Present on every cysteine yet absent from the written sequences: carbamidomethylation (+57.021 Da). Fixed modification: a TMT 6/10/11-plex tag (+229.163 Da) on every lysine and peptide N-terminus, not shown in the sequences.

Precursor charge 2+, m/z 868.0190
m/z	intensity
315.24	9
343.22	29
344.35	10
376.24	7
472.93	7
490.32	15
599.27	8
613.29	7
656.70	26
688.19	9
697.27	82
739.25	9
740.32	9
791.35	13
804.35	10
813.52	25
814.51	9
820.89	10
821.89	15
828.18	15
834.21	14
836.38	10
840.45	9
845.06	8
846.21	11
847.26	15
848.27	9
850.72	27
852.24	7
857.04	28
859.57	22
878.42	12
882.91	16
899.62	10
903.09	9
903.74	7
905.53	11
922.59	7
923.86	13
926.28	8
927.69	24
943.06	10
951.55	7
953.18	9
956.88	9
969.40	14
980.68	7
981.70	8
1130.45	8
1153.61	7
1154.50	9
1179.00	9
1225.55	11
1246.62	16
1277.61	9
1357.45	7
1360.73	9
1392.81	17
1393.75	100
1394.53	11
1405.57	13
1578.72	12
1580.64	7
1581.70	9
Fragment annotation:
376.24,y(1)
490.32,y(2)
813.52,y(5)
1153.61,y(8)
613.29,y(9)^2
1392.81,y(11)
697.27,y(11)^2
343.22,b(1)
922.59,b(7)
905.53,b(7)-17
315.24,a(1)
951.55,a(8)
814.51,y(5) M+1
Plausible peptides:
1. IPAANILGHENK, 0.99
Mods: only the fixed ones
Chemical formula: C72[13C]8H133N19[15N]2O21
Error: +2.3 ppm
Cleavages seen: 6 of 11
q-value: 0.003
Protein match: Isovaleryl-CoA dehydrogenase, mitochondrial (IVD, P26440)
Protein's organism: Homo sapiens
Neutral mass: 1734.023 Da
Residues the ladder does not order: P2-A3, N5-L7, G8-E10

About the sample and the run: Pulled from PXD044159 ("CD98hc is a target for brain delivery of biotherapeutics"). Taxonomy: Homo sapiens. Digest: trypsin. Mass spectrometer: Orbitrap Fusion. Fragmentation method: CID. Fragment m/z values are accurate only to about 0.5.